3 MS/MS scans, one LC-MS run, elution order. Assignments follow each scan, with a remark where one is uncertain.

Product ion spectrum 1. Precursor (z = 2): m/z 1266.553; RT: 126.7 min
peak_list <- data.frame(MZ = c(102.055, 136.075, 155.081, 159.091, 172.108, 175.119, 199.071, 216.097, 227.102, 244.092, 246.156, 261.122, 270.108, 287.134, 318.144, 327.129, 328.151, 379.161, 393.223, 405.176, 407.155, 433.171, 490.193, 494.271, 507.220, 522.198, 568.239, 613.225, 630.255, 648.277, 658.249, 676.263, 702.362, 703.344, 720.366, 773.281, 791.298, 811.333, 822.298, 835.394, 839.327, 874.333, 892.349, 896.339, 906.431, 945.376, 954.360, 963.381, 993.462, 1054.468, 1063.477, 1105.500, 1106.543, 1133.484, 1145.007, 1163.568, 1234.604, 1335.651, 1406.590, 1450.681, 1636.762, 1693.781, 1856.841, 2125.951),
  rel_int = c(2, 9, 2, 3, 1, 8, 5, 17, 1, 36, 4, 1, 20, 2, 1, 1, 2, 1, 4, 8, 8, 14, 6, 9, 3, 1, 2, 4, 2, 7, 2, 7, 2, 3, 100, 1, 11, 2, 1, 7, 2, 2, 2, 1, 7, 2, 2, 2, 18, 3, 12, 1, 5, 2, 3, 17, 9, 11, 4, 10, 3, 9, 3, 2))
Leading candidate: [Carbamidomethyl]-GEYPGDYGWDTAGLSADPETFAR
P(correct): 60%
Runners-up: GE[Carbamidomethyl]YPGDYGWDTAGLSADPETFAR, probability 10%
Identified fragments, taking the likeliest candidate: {"175.12": "y1", "246.16": "y2", "393.22": "y3", "494.27": "y4", "720.37": "y6", "835.39": "y7", "906.43": "y8", "993.46": "y9", "1106.54": "y10", "1163.57": "y11", "1234.60": "y12", "1335.65": "y13", "1450.68": "y14", "1636.76": "y15", "1693.78": "y16", "1856.84": "y17", "2125.95": "y20", "1063.48": "y20++", "1145.01": "y21++", "244.09": "b2", "407.16": "b3", "676.26": "b6", "839.33": "b7", "896.34": "b8", "702.36": "y6-H2O", "703.34": "y6-NH3", "1054.47": "y20-H2O++", "658.25": "b6-H2O", "216.10": "a2", "379.16": "a3", "155.08": "internal PG", "227.10": "internal PE", "261.12": "internal YP", "270.11": "internal PGD", "318.14": "internal YPG", "328.15": "internal PET", "433.17": "internal YPGD", "490.19": "internal PGDYG", "522.20": "internal DYGW", "102.06": "E immonium", "136.08": "Y immonium", "159.09": "W immonium"}

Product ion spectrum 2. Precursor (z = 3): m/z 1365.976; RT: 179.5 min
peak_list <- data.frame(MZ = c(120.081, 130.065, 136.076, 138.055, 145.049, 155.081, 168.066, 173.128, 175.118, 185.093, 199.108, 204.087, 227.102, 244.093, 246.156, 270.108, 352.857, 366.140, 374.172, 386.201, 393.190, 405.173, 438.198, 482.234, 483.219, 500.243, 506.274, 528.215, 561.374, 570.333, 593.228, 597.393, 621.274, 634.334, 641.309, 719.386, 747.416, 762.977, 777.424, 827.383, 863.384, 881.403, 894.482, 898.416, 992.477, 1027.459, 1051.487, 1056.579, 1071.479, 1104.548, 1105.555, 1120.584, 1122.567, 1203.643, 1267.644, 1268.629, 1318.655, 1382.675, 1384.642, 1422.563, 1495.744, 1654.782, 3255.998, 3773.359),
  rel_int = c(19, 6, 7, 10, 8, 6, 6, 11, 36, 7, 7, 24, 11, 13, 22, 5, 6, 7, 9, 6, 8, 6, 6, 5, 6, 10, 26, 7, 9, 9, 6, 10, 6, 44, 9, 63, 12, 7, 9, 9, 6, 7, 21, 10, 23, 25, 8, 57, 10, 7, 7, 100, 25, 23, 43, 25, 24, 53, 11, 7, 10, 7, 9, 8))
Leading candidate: SLGQNPTEAELQDMINEVDADGNGTIDFPEFIQLM[Oxidation]AR isolated at M+1
P(correct): 70%
Runners-up: SLGQNPTEAELQDMINEVDADGN[Deamidated]GTIDFPEFIQLM[Oxidation]AR, probability 15%
Identified fragments, taking the likeliest candidate: {"175.12": "y1", "246.16": "y2", "393.19": "y3", "506.27": "y4", "634.33": "y5", "747.42": "y6", "894.48": "y7", "1120.58": "y9", "1267.64": "y10", "1382.68": "y11", "1495.74": "y12", "386.20": "b4", "500.24": "b5", "827.38": "b8", "898.42": "b9", "1027.46": "b10", "570.33": "y5-CH4SO", "1056.58": "y9-CH4SO", "1203.64": "y10-CH4SO", "482.23": "b5-H2O", "483.22": "b5-NH3", "881.40": "b9-NH3", "173.13": "a2", "199.11": "internal PT", "227.10": "internal PE", "244.09": "internal QD", "374.17": "internal FPE", "641.31": "internal PTEAEL", "120.08": "F immonium"}

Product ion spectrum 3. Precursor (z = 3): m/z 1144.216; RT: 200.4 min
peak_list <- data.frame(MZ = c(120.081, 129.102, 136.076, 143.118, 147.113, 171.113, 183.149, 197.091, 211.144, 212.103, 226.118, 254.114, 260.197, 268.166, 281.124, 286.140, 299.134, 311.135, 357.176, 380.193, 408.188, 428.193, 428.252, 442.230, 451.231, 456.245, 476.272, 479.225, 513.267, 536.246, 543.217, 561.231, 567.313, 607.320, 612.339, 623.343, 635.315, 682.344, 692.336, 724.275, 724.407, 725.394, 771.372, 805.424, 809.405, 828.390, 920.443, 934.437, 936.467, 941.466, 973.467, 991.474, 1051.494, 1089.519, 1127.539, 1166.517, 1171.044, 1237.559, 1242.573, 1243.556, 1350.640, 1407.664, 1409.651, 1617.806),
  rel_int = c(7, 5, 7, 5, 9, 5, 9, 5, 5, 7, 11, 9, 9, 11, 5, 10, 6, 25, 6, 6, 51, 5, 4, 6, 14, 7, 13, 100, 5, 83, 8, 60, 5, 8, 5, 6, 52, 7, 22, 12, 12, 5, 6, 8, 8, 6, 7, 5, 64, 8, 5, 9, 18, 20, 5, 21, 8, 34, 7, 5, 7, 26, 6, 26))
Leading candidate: VN[Ammonia-loss]GGPAGVGLDAVYPGGSFDPLGLADDPDTFSELK
P(correct): 70%
Runners-up: n/a
Identified fragments: {"147.11": "y1", "260.20": "y2", "476.27": "y4", "623.34": "y5", "936.47": "y8", "1051.49": "y9", "1166.52": "y10", "1237.56": "y11", "1350.64": "y12", "1617.81": "y15", "809.41": "y15++", "1089.52": "y21++", "1171.04": "y22++", "197.09": "b2", "254.11": "b3", "311.14": "b4", "408.19": "b5", "479.23": "b6", "536.25": "b7", "635.32": "b8", "692.34": "b9", "805.42": "b10", "920.44": "b11", "129.10": "y1-H2O", "973.47": "b12-H2O", "226.12": "a3", "380.19": "a5", "451.23": "a6", "607.32": "a8", "143.12": "internal GL-CO", "171.11": "internal GL", "183.15": "internal PL-CO", "211.14": "internal PL", "212.10": "internal GGP", "268.17": "internal PLG", "286.14": "internal GLD", "299.13": "internal PGGS", "357.18": "internal GLDA", "561.23": "internal PGGSFD", "567.31": "internal PLGLAD", "120.08": "F immonium", "136.08": "Y immonium"}

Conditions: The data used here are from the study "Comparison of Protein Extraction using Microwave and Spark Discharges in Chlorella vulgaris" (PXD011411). Sample organism: Chlorella vulgaris. Pellets bead-homogenised in TRIS/NaCl/TCEP buffer with CHAPS rinse; acetone precipitation, TCEP reduction, iodoacetamide alkylation, trypsin digestion, C18 stage-tip desalting; nano-LC reversed-phase C18 245 min gradient on Q Exactive, DDA Top10 HCD, label-free. Recorded for this sample: material: whole cells; treatment: spark discharge; extract: pellet; time: directly processed. Proteins were cut into peptides with trypsin. The spectra come from Q Exactive, and fragmentation was by HCD.